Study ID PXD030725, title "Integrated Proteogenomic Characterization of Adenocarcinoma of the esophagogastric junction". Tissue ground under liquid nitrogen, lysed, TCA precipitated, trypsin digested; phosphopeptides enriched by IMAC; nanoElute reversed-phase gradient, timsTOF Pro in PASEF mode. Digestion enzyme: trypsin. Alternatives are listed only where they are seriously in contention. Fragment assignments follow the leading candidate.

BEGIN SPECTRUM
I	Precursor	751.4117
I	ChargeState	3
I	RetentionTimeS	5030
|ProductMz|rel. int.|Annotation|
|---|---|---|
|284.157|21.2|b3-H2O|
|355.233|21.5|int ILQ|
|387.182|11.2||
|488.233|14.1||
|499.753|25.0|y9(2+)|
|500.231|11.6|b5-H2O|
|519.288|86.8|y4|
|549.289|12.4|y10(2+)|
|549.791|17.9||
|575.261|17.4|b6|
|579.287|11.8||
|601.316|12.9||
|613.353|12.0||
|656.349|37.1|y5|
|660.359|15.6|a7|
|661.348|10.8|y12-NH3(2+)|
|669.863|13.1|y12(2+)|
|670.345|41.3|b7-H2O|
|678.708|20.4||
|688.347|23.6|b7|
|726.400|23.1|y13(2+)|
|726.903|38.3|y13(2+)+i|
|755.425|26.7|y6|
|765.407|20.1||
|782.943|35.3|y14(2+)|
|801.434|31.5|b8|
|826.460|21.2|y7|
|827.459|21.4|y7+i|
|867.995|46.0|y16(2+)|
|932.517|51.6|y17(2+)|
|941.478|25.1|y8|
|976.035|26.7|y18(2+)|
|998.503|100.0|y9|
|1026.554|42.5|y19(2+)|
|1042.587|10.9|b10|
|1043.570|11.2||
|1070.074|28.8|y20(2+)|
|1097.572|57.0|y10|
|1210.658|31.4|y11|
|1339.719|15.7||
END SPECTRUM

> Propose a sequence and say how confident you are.
LSTSEGLILQLVGDAVHPQFK
Estimated probability: 99%

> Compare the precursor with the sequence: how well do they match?
The calculated m/z is 751.4144, so the error is -3.5 ppm.

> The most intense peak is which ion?
Ion: y9. m/z: 998.503. Corresponds to the last 9 residues (GDAVHPQFK), charge 1+.

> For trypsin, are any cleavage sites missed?
No.

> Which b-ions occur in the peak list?
b6, b7, b8 and b10.